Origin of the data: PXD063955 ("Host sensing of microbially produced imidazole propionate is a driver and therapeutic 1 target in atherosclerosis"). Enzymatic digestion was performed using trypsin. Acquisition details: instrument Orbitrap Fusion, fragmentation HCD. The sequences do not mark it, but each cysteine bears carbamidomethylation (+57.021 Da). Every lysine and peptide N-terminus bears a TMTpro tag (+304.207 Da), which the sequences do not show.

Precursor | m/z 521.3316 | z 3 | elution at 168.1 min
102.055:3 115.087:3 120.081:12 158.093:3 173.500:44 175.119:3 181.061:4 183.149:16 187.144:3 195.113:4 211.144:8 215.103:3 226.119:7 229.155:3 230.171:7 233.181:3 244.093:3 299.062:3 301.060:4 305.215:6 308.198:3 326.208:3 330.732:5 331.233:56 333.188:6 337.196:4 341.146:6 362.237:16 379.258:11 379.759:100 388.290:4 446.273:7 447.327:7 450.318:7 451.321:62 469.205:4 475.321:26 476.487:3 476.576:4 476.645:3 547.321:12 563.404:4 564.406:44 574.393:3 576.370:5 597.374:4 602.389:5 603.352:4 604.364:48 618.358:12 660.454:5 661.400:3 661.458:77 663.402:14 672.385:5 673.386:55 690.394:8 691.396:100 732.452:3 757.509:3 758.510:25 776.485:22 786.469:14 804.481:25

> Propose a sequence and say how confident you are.
GLESLPPLK
Est. probability: 99%
Other candidates: none in contention

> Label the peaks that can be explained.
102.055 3 imm(E)
115.087 3 ?
120.081 12 ?
158.093 3 ?
173.500 44 ?
175.119 3 ?
181.061 4 ?
183.149 16 internal-LP-CO
187.144 3 ?
195.113 4 internal-PP
211.144 8 internal-LP
215.103 3 ?
226.119 7 ?
229.155 3 ?
230.171 7 ?
233.181 3 ?
244.093 3 ?
299.062 3 ?
301.060 4 ?
305.215 6 cleaved tag
308.198 3 internal-LPP
326.208 3 ?
330.732 5 ?
331.233 56 y(3)++
333.188 6 ?
337.196 4 ?
341.146 6 ?
362.237 16 b(1)
379.258 11 ?
379.759 100 y(4)++
388.290 4 ?
446.273 7 ?
447.327 7 a(2)
450.318 7 ?
451.321 62 y(1)
469.205 4 ?
475.321 26 b(2)
476.487 3 ?
476.576 4 ?
476.645 3 ?
547.321 12 ?
563.404 4 ?
564.406 44 y(2)
574.393 3 ?
576.370 5 a(3)
597.374 4 ?
602.389 5 ?
603.352 4 ?
604.364 48 b(3)
618.358 12 ?
660.454 5 ?
661.400 3 ?
661.458 77 y(3)
663.402 14 a(4)
672.385 5 ?
673.386 55 b(4)-H2O
690.394 8 ?
691.396 100 b(4)
732.452 3 ?
757.509 3 ?
758.510 25 y(4)
776.485 22 a(5)
786.469 14 b(5)-H2O
804.481 25 b(5)

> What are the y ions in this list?
y1, y2, y3 and y4.

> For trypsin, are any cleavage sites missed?
Zero missed sites.

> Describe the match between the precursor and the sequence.
Theoretical m/z = 521.3318, thus error = -0.4 ppm.

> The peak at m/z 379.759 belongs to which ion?
The m/z 379.759 peak is y(4)++, meaning the last 4 residues (PPLK), charge 2+.